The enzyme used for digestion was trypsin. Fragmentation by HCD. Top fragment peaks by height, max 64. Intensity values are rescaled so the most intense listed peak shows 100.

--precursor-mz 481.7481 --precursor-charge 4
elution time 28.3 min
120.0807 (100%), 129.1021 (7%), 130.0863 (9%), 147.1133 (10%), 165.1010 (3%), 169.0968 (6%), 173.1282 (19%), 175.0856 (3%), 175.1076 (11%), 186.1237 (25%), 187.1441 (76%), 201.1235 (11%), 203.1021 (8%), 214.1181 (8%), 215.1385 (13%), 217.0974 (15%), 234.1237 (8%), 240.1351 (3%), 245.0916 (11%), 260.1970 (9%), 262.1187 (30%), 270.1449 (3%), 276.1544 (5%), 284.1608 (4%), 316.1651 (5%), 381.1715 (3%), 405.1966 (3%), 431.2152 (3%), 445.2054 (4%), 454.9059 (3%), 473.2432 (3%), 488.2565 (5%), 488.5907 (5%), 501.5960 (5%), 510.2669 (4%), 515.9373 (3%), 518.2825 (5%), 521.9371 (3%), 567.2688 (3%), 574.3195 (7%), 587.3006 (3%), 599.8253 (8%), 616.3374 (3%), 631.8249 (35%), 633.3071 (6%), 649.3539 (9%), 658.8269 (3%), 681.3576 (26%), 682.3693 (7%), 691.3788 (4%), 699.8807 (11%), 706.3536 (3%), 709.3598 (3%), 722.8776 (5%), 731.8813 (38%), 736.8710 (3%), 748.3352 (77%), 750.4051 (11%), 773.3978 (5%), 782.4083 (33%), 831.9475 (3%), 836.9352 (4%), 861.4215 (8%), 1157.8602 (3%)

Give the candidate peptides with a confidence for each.
FNVTTVDM(ox)TRKPEELK
How sure: good
Close rivals: nothing close

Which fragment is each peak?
{"147.1133": "y1", "260.1970": "y2", "518.2825": "y4", "631.8249": "y10^2", "681.3576": "y11^2", "731.8813": "y12^2", "488.2565": "y12^3", "782.4083": "y13^2", "521.9371": "y13^3", "831.9475": "y14^2", "262.1187": "b2", "129.1021": "y1-H2O", "130.0863": "y1-NH3", "599.8253": "y10-CH4SO^2", "699.8807": "y12-CH4SO^2", "722.8776": "y12-H2O^2", "750.4051": "y13-CH4SO^2", "773.3978": "y13-H2O^2", "245.0916": "b2-NH3", "445.2054": "b4-NH3", "234.1237": "a2", "173.1282": "int VT-CO", "175.1076": "int TT-CO", "186.1237": "int NV-CO", "201.1235": "int VT", "203.1021": "int TT", "214.1181": "int NV", "120.0807": "imm. F", "488.5907": "y12^3+i"}

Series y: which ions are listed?
y1, y2, y4, y10, y11, y12, y13 and y14.

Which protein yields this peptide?
Chloride intracellular channel protein 2 (CLIC2, O15247), residues 47 to 62.

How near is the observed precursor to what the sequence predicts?
m/z calculated: 481.7516. Resulting error: -7.2 ppm.